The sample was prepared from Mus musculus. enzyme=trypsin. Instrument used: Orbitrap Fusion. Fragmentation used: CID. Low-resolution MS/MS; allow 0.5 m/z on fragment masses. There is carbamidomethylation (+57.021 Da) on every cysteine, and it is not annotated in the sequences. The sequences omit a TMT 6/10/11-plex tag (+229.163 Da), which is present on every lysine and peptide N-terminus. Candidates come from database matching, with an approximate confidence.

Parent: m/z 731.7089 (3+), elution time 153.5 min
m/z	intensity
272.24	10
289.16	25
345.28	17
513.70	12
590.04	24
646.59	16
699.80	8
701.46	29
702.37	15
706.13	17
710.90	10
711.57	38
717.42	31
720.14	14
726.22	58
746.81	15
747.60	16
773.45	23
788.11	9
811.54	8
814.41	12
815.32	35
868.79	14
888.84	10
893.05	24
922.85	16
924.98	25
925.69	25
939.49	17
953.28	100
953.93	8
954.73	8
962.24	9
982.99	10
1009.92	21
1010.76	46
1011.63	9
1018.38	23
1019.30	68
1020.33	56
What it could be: not identified
Measured neutral mass: 2192.105 Da